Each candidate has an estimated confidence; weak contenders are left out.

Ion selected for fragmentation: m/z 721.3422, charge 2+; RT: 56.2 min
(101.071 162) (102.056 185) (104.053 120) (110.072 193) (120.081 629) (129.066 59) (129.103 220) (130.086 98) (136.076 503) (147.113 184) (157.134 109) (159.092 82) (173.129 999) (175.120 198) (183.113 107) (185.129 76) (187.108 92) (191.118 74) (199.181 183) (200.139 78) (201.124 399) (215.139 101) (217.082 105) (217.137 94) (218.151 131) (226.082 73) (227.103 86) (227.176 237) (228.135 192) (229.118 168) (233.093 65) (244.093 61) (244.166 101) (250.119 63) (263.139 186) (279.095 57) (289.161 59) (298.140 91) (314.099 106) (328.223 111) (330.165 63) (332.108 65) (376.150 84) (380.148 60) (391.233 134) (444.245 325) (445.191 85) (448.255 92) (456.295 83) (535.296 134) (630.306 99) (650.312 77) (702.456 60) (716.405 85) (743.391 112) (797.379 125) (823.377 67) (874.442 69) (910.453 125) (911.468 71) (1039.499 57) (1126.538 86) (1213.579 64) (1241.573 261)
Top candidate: TVDSELFDSGPFK
Certainty: very likely, 90%
Alternatives: -
PTMs: none
Matched intensity: 46%
Measured neutral mass: 1440.670 Da
Order taken from the database: T1-V2, P11-F12
Assigned peaks: 147.113: y1, 391.233: y3, 448.255: y4, 535.296: y5, 650.312: y6, 797.379: y7, 910.453: y8, 1039.499: y9, 1126.538: y10, 1241.573: y11, 201.124: b2, 129.103: y1-H2O, 130.086: y1-NH3, 183.113: b2-H2O, 298.140: b3-H2O, 173.129: a2, 314.099: int. DSE-H2O, 330.165: int. SEL, 332.108: int. DSE, 445.191: int. DSEL, 102.056: E immonium, 120.081: F immonium

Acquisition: Peptides were generated by digestion with trypsin. Tandem mass spectra were obtained by HCD.